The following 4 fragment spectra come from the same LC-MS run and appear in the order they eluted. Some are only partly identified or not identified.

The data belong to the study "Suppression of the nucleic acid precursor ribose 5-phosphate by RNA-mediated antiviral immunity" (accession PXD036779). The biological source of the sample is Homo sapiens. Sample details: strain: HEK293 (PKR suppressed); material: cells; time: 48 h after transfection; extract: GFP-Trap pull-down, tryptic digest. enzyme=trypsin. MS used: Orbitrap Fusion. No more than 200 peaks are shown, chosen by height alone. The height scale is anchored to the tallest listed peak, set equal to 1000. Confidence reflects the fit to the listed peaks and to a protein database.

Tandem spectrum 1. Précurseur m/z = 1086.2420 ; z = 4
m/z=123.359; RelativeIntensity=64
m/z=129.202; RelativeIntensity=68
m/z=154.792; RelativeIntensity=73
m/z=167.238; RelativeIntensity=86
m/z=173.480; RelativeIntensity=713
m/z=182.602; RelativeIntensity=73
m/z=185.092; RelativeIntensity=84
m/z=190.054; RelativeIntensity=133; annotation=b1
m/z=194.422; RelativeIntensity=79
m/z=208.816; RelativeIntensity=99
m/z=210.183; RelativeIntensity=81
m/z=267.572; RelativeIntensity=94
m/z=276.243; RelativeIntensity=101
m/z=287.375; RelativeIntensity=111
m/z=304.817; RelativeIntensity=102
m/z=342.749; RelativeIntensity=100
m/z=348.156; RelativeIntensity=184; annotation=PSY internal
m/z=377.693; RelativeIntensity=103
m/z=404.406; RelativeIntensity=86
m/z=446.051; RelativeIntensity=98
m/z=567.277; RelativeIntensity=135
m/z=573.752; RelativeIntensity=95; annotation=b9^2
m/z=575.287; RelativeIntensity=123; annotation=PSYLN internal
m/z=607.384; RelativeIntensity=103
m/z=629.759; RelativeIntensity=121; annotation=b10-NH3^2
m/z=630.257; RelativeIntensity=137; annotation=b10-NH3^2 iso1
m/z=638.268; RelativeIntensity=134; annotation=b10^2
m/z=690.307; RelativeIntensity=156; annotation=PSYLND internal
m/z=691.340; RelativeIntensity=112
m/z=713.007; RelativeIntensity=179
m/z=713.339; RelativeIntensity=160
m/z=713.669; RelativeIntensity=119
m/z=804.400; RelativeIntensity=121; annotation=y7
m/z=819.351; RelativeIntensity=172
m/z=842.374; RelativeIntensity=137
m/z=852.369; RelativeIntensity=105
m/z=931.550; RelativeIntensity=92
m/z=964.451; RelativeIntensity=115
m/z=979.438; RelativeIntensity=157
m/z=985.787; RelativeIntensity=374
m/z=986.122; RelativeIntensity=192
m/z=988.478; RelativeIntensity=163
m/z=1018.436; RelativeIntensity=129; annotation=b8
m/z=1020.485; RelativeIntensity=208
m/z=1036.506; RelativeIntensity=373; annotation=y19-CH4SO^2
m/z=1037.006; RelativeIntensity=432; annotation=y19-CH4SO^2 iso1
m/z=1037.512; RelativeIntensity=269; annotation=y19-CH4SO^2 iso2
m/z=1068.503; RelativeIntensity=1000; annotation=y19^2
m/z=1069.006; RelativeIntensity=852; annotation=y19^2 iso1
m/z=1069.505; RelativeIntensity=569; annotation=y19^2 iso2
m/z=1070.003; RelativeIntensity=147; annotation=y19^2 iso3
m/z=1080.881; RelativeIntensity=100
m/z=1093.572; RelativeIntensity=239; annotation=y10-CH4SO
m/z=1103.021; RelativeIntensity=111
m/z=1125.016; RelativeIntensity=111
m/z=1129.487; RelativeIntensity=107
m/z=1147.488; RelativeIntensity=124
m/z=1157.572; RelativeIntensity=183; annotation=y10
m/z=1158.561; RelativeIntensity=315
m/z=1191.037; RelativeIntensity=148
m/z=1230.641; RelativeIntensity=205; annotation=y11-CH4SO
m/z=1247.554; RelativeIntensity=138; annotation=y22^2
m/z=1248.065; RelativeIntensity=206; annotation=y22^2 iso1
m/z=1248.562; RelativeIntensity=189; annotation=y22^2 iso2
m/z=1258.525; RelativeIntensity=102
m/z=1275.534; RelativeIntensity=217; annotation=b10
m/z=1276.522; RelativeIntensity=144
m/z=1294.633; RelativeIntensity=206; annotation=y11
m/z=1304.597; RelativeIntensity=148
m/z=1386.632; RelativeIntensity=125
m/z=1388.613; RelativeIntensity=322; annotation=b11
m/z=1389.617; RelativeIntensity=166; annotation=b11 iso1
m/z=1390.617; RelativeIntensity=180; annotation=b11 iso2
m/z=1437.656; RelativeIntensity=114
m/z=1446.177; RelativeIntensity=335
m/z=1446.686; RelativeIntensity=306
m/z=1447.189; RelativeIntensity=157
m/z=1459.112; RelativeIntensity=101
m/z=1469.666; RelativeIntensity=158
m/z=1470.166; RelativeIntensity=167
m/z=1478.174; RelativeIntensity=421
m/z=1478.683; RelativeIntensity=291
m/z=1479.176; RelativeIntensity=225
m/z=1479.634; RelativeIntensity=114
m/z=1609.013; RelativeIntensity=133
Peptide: [Acetyl]-M[Oxidation]NQTDKNQQEIPSYLNDEPPEGSMKDHPQQQPGM[Oxidation]LSR
Chance of being right: 90%
Mods: acetylation on the N-terminus, oxidation on M1 and oxidation on M34
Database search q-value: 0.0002
Residues whose order the peaks leave open: N2-Q8, P12-L15, N16-E18, P19-D26, P28-Q30, Q31-R37

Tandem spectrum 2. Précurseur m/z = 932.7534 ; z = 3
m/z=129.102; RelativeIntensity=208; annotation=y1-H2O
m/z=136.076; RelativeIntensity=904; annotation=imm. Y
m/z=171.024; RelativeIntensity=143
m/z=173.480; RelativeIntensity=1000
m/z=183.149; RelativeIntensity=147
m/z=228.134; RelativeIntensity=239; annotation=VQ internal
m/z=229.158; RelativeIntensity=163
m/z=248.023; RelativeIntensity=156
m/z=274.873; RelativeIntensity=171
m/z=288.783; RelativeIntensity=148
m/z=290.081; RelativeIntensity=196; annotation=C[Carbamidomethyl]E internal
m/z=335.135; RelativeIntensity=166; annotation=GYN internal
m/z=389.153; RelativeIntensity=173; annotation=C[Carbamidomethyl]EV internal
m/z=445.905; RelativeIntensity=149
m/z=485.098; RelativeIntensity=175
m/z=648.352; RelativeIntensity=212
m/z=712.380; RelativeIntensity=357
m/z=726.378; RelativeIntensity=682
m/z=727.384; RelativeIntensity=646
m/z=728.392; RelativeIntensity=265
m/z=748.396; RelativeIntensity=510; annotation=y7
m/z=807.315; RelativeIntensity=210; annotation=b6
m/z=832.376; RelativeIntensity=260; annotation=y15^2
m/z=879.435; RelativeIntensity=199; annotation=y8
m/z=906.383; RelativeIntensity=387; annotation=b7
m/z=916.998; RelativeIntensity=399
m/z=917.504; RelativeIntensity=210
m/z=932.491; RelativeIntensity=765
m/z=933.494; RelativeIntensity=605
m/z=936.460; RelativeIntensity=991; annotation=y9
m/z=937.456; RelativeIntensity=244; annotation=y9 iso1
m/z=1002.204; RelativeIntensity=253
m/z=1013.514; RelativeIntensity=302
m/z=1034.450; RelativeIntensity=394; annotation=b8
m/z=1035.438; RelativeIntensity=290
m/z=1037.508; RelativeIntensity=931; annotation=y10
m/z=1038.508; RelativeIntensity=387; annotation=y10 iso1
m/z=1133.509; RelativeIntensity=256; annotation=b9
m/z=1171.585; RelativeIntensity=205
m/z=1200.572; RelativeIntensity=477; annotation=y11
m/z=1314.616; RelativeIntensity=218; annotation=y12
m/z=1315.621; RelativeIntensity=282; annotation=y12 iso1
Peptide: [Gln->pyro-Glu]-QKFMC[Carbamidomethyl]EVQVEGYNYTGMGNSTNKK
Chance of being right: 90%
Mods: cyclisation to pyroglutamate on the N-terminus and carbamidomethylation on C5
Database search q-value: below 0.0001
Residues whose order the peaks leave open: Q1-E6, E10-Y12, G18-K24

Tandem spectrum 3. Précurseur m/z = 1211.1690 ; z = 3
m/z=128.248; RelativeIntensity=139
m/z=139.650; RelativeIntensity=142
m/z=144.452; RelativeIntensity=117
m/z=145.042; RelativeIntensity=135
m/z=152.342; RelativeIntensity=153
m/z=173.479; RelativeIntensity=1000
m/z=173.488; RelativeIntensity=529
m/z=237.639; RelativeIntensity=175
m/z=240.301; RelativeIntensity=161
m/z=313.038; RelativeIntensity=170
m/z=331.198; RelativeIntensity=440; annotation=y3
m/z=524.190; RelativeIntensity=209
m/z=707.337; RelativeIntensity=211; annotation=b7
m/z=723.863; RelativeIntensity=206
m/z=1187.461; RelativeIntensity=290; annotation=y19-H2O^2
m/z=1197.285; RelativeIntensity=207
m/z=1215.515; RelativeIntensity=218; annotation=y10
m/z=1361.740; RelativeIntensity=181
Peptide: KSSLGSM[Oxidation]PFSSDFEDFDYSSWDAM[Oxidation]C[Carbamidomethyl]YLDPSK
Chance of being right: 60%

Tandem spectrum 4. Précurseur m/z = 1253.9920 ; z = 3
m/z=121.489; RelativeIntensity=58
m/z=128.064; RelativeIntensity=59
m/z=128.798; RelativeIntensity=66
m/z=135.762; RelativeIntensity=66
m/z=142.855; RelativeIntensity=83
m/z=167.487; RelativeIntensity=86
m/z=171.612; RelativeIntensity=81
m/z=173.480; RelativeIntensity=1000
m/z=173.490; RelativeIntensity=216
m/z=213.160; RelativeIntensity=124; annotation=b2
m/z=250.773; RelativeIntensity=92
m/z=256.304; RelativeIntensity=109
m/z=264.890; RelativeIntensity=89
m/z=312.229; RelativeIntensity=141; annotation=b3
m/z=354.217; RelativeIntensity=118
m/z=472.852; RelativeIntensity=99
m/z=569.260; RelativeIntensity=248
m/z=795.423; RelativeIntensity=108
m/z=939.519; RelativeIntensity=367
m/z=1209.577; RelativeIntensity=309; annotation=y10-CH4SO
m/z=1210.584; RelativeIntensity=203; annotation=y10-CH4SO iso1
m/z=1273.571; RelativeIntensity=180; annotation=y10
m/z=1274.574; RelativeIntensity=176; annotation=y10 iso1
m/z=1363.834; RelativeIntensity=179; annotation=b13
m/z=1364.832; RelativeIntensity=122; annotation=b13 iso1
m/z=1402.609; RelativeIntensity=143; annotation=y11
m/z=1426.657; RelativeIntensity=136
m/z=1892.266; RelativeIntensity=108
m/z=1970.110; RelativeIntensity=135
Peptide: IVVIPGKVEEVSLPEQVDIIISEPMGYM[Oxidation]LFNER
Chance of being right: 30%
Other candidates: IVVIPGKVEEVSLPEQVDIIISEPM[Oxidation]GYMLFNER (30%)
The peaks do not settle the modification site.